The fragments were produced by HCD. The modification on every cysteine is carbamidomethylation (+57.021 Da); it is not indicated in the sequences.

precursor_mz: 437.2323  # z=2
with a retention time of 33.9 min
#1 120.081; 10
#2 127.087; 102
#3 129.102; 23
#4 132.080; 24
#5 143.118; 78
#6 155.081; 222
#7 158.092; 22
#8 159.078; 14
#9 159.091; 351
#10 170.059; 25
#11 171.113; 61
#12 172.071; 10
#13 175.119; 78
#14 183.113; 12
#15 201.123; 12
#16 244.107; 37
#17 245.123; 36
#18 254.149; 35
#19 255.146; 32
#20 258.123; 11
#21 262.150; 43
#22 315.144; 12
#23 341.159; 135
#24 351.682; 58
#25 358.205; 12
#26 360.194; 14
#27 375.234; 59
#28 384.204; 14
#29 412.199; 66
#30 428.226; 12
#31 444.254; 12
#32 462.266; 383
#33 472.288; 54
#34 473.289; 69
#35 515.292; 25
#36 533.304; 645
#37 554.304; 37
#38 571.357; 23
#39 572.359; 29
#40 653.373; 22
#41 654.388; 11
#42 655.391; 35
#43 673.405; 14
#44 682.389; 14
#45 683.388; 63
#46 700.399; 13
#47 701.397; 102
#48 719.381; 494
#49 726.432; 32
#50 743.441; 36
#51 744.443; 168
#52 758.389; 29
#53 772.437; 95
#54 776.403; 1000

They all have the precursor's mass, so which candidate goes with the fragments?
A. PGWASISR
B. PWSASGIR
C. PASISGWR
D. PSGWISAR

A. Matched b and y ions per candidate: 11 for A, 2 for B, 2 for C and 2 for D.

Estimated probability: 0.99
Peak identities: 175.119 -> y1, 262.150 -> y2, 375.234 -> y3, 462.266 -> y4, 533.304 -> y5, 719.381 -> y6, 360.194 -> y6^2+, 776.403 -> y7, 155.081 -> b2, 341.159 -> b3, 412.199 -> b4, 158.092 -> y1-17, 245.123 -> y2-17, 358.205 -> y3-17, 444.254 -> y4-18, 515.292 -> y5-18, 351.682 -> y6-17^2+, 758.389 -> y7-18, 127.087 -> a2, 384.204 -> a4, 428.226 -> precursor-18^2+, 159.078 -> int(AS), 183.113 -> int(SI-18), 201.123 -> int(SI), 244.107 -> int(GW), 258.123 -> int(WA), 315.144 -> int(GWA), 159.091 -> imm W